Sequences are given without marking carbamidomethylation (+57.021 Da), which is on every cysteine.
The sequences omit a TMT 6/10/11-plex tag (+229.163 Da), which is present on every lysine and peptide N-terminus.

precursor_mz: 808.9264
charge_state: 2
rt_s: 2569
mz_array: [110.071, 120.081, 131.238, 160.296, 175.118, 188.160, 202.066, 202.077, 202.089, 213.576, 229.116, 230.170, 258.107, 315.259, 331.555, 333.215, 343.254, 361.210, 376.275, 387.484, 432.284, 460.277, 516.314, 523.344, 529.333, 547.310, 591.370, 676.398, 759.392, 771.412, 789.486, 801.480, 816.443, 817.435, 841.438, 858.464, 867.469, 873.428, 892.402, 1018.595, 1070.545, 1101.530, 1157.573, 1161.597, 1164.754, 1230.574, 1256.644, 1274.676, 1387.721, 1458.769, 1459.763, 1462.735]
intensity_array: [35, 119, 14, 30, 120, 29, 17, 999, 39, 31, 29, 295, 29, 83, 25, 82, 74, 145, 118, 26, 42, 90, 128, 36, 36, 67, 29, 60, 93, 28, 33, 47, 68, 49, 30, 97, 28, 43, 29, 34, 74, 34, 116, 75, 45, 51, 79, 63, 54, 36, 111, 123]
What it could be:
- MVSPDNLDELVR, probability 0.99
Modifications: only the fixed ones | Calculated monoisotopic mass: 1615.8442 Da | Precursor mass error: -3.7 ppm | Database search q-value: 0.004 | Precursor neutral mass: 1615.838 Da | Residues the ladder does not order: P4-D5, L7-D8, L10-V11
Labelled peaks: 175.118 (y1), 516.314 (y4), 858.464 (y7), 1070.545 (y9), 1157.573 (y10), 1256.644 (y11), 361.210 (b1), 460.277 (b2), 547.310 (b3), 759.392 (b5), 873.428 (b6), 1101.530 (b8), 1230.574 (b9), 841.438 (y7-NH3), 333.215 (a1), 432.284 (a2), 230.170 (intact tag)

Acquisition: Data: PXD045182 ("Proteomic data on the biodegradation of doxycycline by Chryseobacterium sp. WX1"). The biological source of the sample is Chryseobacterium sp. P567. The sample: strain: WX1; material: cells; time: 24 h; medium: doxycycline degradation medium. Protein cleavage by trypsin. Acquisition details: instrument Orbitrap Exploris 480, fragmentation HCD.